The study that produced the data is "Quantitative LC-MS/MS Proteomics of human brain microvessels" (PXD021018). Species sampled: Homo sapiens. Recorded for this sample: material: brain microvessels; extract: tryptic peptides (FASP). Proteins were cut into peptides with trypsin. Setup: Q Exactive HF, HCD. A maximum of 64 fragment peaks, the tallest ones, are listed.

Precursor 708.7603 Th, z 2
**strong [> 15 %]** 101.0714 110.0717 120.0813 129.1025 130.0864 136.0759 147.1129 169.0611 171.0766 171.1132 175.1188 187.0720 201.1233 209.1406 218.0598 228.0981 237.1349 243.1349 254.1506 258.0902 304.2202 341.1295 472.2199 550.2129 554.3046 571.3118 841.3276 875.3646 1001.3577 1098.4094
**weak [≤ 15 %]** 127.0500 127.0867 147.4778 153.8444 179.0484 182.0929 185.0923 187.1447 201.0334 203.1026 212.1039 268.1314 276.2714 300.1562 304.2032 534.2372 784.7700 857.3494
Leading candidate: GC[Carbamidomethyl]TPC[Carbamidomethyl]FC[Carbamidomethyl]FGHSS
Confidence in the match: fairly confident
Modified residues: carbamidomethylation on C2, carbamidomethylation on C5 and carbamidomethylation on C7; Calculated mass: 1415.5057 Da; Matched intensity: 26%; Bond coverage: 4 of 11; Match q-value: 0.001; Measured neutral mass: 1415.506 Da; Order taken from the database: G1-C2, F6-S12
Peak annotations:
  841.3276 y7
  1001.3577 y8
  1098.4094 y9
  218.0598 b2
  110.0717 imm H
  120.0813 imm F